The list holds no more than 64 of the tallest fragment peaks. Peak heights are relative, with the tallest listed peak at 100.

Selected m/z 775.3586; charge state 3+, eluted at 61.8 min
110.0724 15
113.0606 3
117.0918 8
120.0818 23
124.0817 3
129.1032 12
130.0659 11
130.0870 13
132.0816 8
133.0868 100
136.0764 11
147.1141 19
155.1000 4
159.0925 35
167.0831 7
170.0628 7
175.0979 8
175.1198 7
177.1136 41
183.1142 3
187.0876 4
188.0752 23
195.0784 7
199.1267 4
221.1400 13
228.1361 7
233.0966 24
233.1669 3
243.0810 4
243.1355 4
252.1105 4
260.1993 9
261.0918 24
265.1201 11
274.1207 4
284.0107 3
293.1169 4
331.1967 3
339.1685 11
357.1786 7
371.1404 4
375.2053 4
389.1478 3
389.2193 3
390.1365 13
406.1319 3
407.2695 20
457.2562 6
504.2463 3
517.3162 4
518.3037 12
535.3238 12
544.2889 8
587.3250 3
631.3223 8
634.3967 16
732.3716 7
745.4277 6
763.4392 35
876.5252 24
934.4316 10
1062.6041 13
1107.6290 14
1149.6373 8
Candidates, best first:
  MEEMQQHNM(ox)SWIEVQFLK 65%
  MEEM(ox)QQHNMSWIEVQFLK 35%
Protein match: E3 ubiquitin-protein ligase ARIH1 (ARIH1, Q9Y4X5); Position in protein: 442-459; Protein's organism: Homo sapiens; Observed mass: 2323.054 Da
Annotation under the best match: 763.44 = y6, 159.09 = immonium W, 876.53 = y7, 261.09 = b2, 233.10 = a2, 120.08 = immonium F, 407.27 = y3, 147.11 = y1, 634.40 = y5, 110.07 = immonium H, 1062.60 = y8, 390.14 = b3, 130.09 = y1-NH3, 129.10 = y1-H2O, 535.32 = y4, 518.30 = y4-NH3, 339.17 = internal EVQ-H2O, 260.20 = y2, 1149.64 = y9, 228.14 = internal VQ, 357.18 = internal EVQ, 745.43 = y6-H2O, 243.14 = internal IE, 517.32 = y4-H2O, 243.08 = b2-H2O, 252.11 = internal HN, 375.21 = internal VQF, 274.12 = internal SW, 389.22 = internal QFL, 504.25 = internal EVQF

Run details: Sampled organism(s): Homo sapiens. Proteolysis: trypsin. Fragmentation: HCD.